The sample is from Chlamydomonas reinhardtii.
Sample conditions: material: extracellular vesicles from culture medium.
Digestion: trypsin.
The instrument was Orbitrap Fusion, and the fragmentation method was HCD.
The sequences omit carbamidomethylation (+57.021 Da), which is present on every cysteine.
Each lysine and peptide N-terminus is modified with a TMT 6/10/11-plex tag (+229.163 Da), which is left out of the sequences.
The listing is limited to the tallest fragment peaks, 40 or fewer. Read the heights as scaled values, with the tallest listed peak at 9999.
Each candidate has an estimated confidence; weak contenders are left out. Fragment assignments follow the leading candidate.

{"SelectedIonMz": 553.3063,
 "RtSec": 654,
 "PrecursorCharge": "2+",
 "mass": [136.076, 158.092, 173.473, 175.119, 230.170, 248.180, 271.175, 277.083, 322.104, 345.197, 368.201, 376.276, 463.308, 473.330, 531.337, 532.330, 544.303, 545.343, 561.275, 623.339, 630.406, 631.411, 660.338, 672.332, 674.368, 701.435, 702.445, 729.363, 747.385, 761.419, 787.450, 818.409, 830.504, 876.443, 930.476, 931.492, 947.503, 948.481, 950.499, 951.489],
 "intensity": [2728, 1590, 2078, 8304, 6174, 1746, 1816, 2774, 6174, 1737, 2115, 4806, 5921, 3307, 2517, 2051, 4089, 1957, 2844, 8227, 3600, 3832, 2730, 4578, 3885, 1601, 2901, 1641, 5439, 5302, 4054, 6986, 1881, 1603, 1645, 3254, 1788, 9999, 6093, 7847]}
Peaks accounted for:
- y1, 175.119
- y5, 545.343
- y7, 761.419
- b1, 345.197
- b3, 561.275
- b4, 660.338
- b5, 747.385
- b6, 818.409
- b7, 931.492
- y1-NH3, 158.092
- y2-NH3, 271.175
- b5-H2O, 729.363
- p-H2O 2+, 544.303
- tag ion, 230.170
Candidate peptides:
1) DSEVSALR (confidence 0.99)
Mods: only the fixed ones; Chemical formula: C43[13C]4H81N12[15N]O17; Matched intensity: 35%; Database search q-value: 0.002; Source protein: SF-assemblin (Q39618); Location: 203-210; Observed mass: 1104.598 Da